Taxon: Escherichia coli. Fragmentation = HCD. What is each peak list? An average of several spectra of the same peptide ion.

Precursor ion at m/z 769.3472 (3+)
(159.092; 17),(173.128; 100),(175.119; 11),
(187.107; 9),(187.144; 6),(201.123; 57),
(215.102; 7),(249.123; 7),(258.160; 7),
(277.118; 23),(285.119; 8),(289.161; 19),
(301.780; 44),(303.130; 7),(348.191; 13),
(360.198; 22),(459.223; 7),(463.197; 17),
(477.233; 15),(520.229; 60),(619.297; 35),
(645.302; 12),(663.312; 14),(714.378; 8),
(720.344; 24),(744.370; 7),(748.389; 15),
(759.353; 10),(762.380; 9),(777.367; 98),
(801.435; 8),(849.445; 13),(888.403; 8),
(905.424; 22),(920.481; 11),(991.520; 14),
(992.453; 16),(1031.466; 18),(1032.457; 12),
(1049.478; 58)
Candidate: TVFEWVTNS(+79.97)LGSQGTVC(+57.02)AGGR - 0.50; alternatively TVFEWVT(+79.97)NSLGSQGTVC(+57.02)AGGR - 0.50
These differ only in where the modification sits.
Protein: Histidine--tRNA ligase (hisS, P60906) | Position in protein: 267-287 | Protein's organism: Escherichia coli
Assigned peaks (first sequence): {"175.119": "y1", "289.161": "y3", "360.198": "y4", "520.229": "y5", "619.297": "y6", "720.344": "y7", "777.367": "y8", "905.424": "y9", "992.453": "y10", "1049.478": "y11", "201.123": "b2", "348.191": "b3", "477.233": "b4", "663.312": "b5", "762.380": "b6", "759.353": "y8-H2O", "888.403": "y9-NH3", "1031.466": "y11-H2O", "1032.457": "y11-NH3", "459.223": "b4-H2O", "645.302": "b5-H2O", "744.370": "b6-H2O", "173.128": "a2", "249.123": "int FE-CO", "277.118": "int FE", "463.197": "int FEW", "159.092": "imm. W"}